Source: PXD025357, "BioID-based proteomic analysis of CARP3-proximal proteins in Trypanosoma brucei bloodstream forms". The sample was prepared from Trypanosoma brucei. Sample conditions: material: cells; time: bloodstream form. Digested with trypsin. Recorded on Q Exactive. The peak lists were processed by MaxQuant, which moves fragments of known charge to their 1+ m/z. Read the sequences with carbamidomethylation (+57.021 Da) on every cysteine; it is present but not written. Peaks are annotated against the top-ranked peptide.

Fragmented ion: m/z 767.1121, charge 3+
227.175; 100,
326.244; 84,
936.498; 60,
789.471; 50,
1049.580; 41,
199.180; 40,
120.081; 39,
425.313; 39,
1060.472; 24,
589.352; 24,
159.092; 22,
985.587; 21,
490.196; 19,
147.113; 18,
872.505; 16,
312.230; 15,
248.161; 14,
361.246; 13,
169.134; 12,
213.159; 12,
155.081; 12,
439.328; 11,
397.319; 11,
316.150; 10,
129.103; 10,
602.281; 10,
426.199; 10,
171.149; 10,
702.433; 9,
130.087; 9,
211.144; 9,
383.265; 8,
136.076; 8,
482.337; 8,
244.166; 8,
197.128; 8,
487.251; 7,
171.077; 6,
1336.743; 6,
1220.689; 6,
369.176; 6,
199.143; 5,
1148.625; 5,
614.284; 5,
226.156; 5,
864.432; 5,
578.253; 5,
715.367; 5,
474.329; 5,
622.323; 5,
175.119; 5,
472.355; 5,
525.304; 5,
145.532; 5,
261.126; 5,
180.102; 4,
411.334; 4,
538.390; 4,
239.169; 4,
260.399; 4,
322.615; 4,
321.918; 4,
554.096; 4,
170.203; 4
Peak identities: 147.113 y1 +K, 248.161 y2 +T, 361.246 y3 +L, 474.329 y4 +L, 589.352 y5 +D, 702.433 y6 +L, 789.471 y7 +S, 936.498 y8 +M[+15.9949], 1049.580 y9 +L, 525.304 y9++, 1336.743 y12 +TSV, 227.175 b2 +IL, 326.244 b3 +V, 425.313 b4 +V, 538.390 b5 +L, 129.103 y1-H2O, 130.087 y1-NH3, 872.505 y8-CH4SO, 985.587 y9-CH4SO, 199.180 a2, 397.319 a4, 155.081 internal GP, 169.134 internal PV-CO, 171.149 internal VV-CO, 197.128 internal PV, 199.143 internal VV, 213.159 internal LV, 261.126 internal LM[+15.9949], 312.230 internal LVV, 316.150 internal SLD, 369.176 internal PVGD
Suggested sequence: ILVVLGPVGDTSVLM[+15.9949]SLDLLTK
Certainty: 99%
Monoisotopic mass: 2298.3120 Da
Share of listed intensity explained: 71%
From protein: adenylate cyclase (Tb07.2F2.260, Q57VK6)
Order not shown by the fragments: G6-D10, T11-V13